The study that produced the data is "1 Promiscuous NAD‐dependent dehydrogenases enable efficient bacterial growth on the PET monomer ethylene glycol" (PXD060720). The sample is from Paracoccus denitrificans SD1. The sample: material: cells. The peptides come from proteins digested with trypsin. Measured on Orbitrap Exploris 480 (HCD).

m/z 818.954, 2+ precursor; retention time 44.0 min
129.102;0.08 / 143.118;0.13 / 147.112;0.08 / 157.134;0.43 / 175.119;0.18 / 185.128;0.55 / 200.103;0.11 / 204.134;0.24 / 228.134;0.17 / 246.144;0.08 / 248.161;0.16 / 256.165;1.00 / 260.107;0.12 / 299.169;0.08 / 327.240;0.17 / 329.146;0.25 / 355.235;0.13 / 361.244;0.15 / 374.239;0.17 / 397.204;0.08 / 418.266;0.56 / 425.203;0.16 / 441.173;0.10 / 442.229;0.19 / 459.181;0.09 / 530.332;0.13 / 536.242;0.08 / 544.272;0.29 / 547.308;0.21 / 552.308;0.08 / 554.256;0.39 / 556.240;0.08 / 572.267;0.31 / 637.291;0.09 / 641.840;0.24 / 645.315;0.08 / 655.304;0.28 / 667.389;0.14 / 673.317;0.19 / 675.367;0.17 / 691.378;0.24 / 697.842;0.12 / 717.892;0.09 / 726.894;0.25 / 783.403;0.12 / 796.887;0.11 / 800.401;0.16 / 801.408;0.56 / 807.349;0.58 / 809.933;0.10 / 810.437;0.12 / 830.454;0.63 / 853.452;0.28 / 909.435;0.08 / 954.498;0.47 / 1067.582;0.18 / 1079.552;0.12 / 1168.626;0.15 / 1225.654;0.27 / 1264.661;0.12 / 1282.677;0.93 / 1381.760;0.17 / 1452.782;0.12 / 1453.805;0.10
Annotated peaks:
mz,ion
129.102,y1-H2O
147.112,y1
157.134,a2
185.128,b2
204.134,y2
228.134,internal-AVG
256.165,b3
327.240,a4
355.235,b4
374.239,y4
530.332,y6
641.840,y14^2
667.389,y7
691.378,y15^2
717.892,y16-H2O^2
726.894,y16^2
810.437,precursor-NH3^2
853.452,y9
954.498,y10
1067.582,y11
1168.626,y12
1225.654,y13
1264.661,y14-H2O
1282.677,y14
1452.782,y16
Peptide call: AIAVGGTITGEHGVGIGK
ID confidence: almost certain, 99%
Modified residues: none | Molecular formula: C71H121N21O23 | Monoisotopic mass: 1635.8944 Da | Backbone bonds with an ion: 13 of 17 | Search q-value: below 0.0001 | Protein: D-lactate dehydrogenase (cytochrome) (Pden_2187, A1B435) | Location: 404-421 | Observed mass: 1635.893 Da | Order not fixed by the main ion series: A1-I2, G10-E11, G13-V14, G15-I16